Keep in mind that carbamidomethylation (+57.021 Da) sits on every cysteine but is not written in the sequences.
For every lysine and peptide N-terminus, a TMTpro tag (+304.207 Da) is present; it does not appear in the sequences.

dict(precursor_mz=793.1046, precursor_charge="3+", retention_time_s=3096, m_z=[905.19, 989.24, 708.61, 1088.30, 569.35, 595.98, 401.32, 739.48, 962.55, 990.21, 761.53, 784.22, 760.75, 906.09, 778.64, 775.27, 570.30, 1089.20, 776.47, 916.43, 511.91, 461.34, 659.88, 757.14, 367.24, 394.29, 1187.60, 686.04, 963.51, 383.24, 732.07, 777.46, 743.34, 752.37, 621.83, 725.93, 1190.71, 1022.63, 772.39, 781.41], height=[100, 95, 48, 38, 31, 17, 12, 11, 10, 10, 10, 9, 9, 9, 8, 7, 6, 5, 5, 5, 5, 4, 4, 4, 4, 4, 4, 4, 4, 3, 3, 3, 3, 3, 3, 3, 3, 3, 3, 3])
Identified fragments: 401.32 y4 | 569.35 y6 +PA | 962.55 y10 | 1187.60 y12 +PQ | 461.34 b1 +R | 752.37 b4 +PPP | 1022.63 b7 +AQA | 511.91 b7^2 | 1190.71 b9 +PA | 595.98 b9^2 | 708.61 b11^2 +PQ | 757.14 b12^2 +P | 905.19 b15^2 +APQ | 989.24 b17^2 +PA | 1088.30 b19^2 +PT | 383.24 y4-H2O | 570.30 y6+i | 963.51 y10+i
Likeliest peptide: RPPPAQAPAPQPAPQPAPTPS
Conf.: probable, 90%
Theoretical neutral mass: 2376.2875 Da
Error: +1.9 ppm
Share of listed intensity explained: 76%
Cleavages seen: 9 of 20
Specificity: one end was not made by the enzyme

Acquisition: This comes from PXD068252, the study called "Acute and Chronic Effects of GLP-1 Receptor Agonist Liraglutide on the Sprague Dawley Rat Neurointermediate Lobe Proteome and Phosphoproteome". Source species: Rattus norvegicus. Trypsin digestion, TMTpro 16-plex labelling, high pH reversed-phase fractionation (20 fractions), optional TiO2/FeNTA phosphopeptide enrichment, nano-LC-MS/MS on Orbitrap Fusion Lumos. Conditions of this sample: material: neurointermediate lobe of pituitary; strain: Sprague Dawley; fraction: 12. Digest: trypsin. Fragmentation: CID; instrument: Orbitrap Fusion Lumos. Fragment masses are of low resolution, good to about 0.5 m/z.